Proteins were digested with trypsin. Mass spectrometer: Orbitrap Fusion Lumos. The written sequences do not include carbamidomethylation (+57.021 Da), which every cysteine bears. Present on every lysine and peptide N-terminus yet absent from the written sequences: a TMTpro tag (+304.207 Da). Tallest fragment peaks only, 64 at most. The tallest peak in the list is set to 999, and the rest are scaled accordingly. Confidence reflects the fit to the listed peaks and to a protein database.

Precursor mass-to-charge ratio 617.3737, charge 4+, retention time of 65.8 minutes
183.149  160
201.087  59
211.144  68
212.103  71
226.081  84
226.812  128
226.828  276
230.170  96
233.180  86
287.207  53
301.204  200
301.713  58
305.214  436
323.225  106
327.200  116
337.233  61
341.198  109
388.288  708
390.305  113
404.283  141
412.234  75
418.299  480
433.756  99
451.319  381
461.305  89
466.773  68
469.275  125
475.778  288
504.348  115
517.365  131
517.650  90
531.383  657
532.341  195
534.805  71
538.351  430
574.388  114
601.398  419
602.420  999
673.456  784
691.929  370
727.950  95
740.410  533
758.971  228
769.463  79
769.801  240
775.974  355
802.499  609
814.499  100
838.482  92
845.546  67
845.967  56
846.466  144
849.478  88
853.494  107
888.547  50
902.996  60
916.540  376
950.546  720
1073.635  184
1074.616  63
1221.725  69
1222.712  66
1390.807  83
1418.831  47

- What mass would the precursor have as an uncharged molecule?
  2465.466 Da. Working: subtract the proton mass 1.00728 from the m/z, then multiply by 4.

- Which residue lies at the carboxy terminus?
  Lysine, symbol K.

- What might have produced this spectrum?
  LIAAENPAKPLSDSK, probability 99%

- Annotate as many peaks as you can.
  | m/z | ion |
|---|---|
| 451.319 | y1 |
| 538.351 | y2 |
| 740.410 | y4 |
| 853.494 | y5 |
| 950.546 | y6 |
| 475.778 | y6^2 |
| 691.929 | y7^2 |
| 775.974 | y9^2 |
| 517.650 | y9^3 |
| 418.299 | b1 |
| 531.383 | b2 |
| 602.420 | b3 |
| 673.456 | b4 |
| 802.499 | b5 |
| 916.540 | b6 |
| 758.971 | b9^2 |
| 466.773 | y6-18^2 |
| 390.305 | a1 |
| 888.547 | a6 |
| 183.149 | int(PL-28) |
| 201.087 | int(AE) |
| 211.144 | int(PL) |
| 212.103 | int(NP) |
| 504.348 | int(AK) |
| 601.398 | int(PAK) |
| 305.214 | cleaved tag |